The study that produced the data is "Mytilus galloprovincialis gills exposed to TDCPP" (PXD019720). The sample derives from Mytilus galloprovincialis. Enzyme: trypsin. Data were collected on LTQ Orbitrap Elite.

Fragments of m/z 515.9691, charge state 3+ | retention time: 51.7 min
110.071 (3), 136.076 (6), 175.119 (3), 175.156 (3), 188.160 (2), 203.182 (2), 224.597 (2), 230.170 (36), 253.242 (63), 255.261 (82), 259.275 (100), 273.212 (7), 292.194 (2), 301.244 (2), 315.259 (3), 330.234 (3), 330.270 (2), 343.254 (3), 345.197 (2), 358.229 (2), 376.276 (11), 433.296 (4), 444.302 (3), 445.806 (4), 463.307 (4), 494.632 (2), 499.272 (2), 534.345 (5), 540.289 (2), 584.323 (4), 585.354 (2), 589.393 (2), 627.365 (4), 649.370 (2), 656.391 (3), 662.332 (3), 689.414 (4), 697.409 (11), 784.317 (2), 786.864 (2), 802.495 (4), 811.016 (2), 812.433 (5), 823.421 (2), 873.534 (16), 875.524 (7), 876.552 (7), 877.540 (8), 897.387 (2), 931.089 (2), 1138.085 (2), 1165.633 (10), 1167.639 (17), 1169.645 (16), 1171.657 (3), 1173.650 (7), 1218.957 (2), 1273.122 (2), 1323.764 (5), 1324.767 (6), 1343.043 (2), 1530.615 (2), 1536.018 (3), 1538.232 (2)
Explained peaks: 376.276 (y(1)); 463.307 (y(2)); 534.345 (y(3)); 697.409 (y(4)); 812.433 (y(5)); 585.354 (y(6)^2); 136.076 (imm Y); 230.170 (tag ion)
Interpretation: [TMT6plex]-M[Oxidation]K[TMT6plex]DYASK[TMT6plex] - probable
Molecular formula: C60[13C]12H119N12[15N]3O19S | Precursor error: +0.9 ppm | Explained intensity: 15% | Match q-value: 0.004 | Protein's organism: Mytilus galloprovincialis | Neutral mass: 1544.885 Da